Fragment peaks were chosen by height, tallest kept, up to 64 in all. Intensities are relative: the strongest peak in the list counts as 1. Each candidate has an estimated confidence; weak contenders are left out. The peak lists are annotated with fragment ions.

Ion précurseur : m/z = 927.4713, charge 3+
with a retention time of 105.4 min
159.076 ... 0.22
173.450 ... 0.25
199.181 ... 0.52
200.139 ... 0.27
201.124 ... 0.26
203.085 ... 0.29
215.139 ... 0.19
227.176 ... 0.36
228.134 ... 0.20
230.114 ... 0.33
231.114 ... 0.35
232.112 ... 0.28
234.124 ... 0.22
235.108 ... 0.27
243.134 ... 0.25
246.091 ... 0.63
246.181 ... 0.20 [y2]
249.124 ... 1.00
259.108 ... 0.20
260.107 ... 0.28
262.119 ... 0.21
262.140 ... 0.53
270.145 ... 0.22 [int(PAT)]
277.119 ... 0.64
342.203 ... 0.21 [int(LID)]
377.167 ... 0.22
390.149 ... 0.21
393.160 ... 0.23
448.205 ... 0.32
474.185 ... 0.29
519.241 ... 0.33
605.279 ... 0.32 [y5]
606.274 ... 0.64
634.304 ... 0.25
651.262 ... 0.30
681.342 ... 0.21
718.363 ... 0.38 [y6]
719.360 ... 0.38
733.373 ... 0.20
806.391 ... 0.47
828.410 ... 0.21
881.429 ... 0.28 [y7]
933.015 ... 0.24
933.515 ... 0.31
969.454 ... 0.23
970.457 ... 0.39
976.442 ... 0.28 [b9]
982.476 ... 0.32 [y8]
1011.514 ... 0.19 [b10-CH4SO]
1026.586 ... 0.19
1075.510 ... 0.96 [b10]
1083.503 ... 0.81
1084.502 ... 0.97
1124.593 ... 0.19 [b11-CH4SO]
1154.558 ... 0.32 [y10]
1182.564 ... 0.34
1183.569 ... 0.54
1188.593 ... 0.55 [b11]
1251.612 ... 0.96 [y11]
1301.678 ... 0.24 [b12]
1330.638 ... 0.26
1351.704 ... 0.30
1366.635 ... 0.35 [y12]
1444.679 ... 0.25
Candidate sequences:
1. KNTALM(ox)EDGVILIDPATTYIDDEVK - very strong
Monoisotopic mass: 2779.3837 Da
Precursor mass error: +3.0 ppm
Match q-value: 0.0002
From protein: Bifunctional protein GlmU (glmU, Q8RHM3)
Measured neutral mass: 2779.392 Da
Residues whose order the peaks leave open: K1-G9, A16-T17, D21-E23, V24-K25
Probable second peptide in the scan: EFMNFVNYSLSAADDK, 2+, precursor 925.92. Ions: 262.140 = y2 | 277.119 = b2 | 377.167 = y3 | 448.205 = y4 | 519.241 = y5 | 606.274 = y6 | 719.360 = y7 | 806.391 = y8 | 969.454 = y9 | 1083.503 = y10 | 1182.564 = y11

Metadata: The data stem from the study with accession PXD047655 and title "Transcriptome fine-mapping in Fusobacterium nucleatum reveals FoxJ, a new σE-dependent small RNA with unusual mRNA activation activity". In terms of species, the sample is from Fusobacterium nucleatum subsp. nucleatum ATCC 23726. Sample conditions: strain: ATCC 23726; material: cells; genome: NZ_CP028109.1. The proteins underwent trypsin digestion. Instrument used: Orbitrap Fusion. Fragmentation used: HCD.